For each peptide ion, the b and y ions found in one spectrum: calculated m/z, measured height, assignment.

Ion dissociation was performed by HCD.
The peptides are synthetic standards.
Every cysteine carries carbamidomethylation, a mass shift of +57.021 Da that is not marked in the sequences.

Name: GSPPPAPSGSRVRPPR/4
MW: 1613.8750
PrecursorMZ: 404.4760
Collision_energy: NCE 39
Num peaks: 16
145.061 12 b2
175.119 21 y1
242.114 2 b3
272.172 4 y2
369.224 20 y3
370.216 74 y10^3
393.895 24 y11^3
426.246 42 y12^3
458.597 7 y13^3
462.778 3 y8^2
506.294 14 y9^2
554.820 100 y10^2
590.339 36 y11^2
624.394 3 y5
638.865 66 y12^2
687.392 3 y13^2

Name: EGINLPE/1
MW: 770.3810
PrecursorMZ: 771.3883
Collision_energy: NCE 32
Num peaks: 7
187.071 10 b2
245.113 100 y2
300.155 23 b3
358.197 12 y3
414.198 74 b4
527.282 29 b5
624.335 2 b6

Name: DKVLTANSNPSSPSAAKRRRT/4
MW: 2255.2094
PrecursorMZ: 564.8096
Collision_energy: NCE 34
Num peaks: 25
244.129 13 b2
343.198 12 b3
348.212 3 y9^3
371.708 2 b7^2
415.224 4 b8^2
438.585 42 y12^3
456.282 14 b4
476.599 2 y13^3
505.610 1 y14^3
521.815 18 y9^2
557.329 7 b5
565.331 22 y10^2
567.303 2 y16^3
600.986 3 y17^3
608.847 21 y11^2
628.366 10 b6
638.680 4 y18^3
657.373 100 y12^2
671.703 2 y19^3
714.395 8 y13^2
742.409 7 b7
757.911 5 y14^2
814.932 2 y15^2
829.441 4 b8
943.484 4 b9

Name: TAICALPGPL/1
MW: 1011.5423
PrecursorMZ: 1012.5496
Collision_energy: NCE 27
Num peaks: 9
229.155 14 y2
286.176 7 y3
383.229 100 y4
446.207 5 b4
496.313 12 y5
517.244 43 b5
630.328 34 b6
727.381 4 y7
784.402 4 b8

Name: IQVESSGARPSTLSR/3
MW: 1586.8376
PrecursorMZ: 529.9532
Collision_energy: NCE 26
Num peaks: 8
242.150 18 b2
341.218 2 b3
472.767 2 y9^2
516.283 3 y10^2
559.799 11 y11^2
624.321 26 y12^2
673.855 100 y13^2
737.884 14 y14^2

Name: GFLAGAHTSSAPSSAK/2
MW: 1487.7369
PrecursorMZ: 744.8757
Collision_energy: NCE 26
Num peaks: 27
147.113 20 y1
205.097 24 b2
318.181 67 b3
389.218 14 b4
392.214 12 y4
446.240 15 b5
486.741 13 y10^2
489.267 69 y5
517.277 31 b6
522.259 20 y11^2
550.770 39 y12^2
560.304 24 y6
586.289 75 y13^2
636.304 11 b14^2
642.831 100 y14^2
647.336 15 y7
654.336 50 b7
716.365 16 y15^2
734.368 69 y8
755.383 20 b8
835.416 59 y9
929.448 14 b10
972.474 99 y10
1000.485 67 b11
1043.512 30 y11
1100.533 96 y12
1171.570 55 y13

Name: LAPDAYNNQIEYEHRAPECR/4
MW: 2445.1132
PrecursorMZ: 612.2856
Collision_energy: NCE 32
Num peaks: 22
175.119 2 y1
185.128 17 b2
335.150 12 y2
394.695 3 y6^2
463.225 18 y7^2
487.230 2 y11^3
527.746 6 y8^2
561.245 13 y4
609.278 34 y9^2
632.282 3 y5
660.299 2 y15^3
673.799 100 y10^2
683.978 2 y16^3
722.320 3 y17^3
730.341 63 y11^2
754.671 24 y18^3
794.370 11 y12^2
851.392 12 y13^2
908.413 15 y14^2
989.945 7 y15^2
1025.463 10 y16^2
1082.977 8 y17^2

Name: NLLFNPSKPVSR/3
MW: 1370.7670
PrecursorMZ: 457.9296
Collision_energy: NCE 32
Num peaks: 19
175.119 5 y1
228.134 13 b2
229.640 8 y4^2
262.151 3 y2
293.687 3 y5^2
337.203 2 y6^2
341.218 6 b3
361.219 4 y3
385.730 58 y7^2
442.751 22 y8^2
458.272 100 y4
516.285 22 y9^2
572.827 18 y10^2
586.367 10 y5
629.369 2 y11^2
673.399 14 y6
770.452 64 y7
884.495 15 y8
1031.563 2 y9

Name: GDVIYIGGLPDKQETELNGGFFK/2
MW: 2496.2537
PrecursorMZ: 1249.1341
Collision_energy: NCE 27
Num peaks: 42
272.124 30 b3
294.181 19 y2
385.208 42 b4
441.250 8 y3
498.271 9 y4
548.271 60 b5
555.293 25 y5
661.356 31 b6
669.336 22 y6
718.377 8 b7
775.398 37 b8
782.420 21 y7
805.396 9 y14^2
858.428 5 b16^2
888.483 48 b9
890.449 11 y16^2
911.462 8 y8
918.960 34 y17^2
971.991 3 b18^2
975.502 26 y18^2
1012.510 14 y9
1029.013 3 b20^2
1057.034 40 y19^2
1100.562 4 b11
1102.547 5 b21^2
1113.576 16 y20^2
1141.552 10 y10
1163.110 28 y21^2
1228.657 4 b12
1269.611 9 y11
1356.716 5 b13
1397.706 22 y12
1485.758 8 b14
1586.806 4 b15
1609.786 100 y14
1715.849 6 b16
1722.870 7 y15
1779.891 10 y16
1828.933 8 b17
1836.913 44 y17
1942.976 6 b18
1949.997 12 y18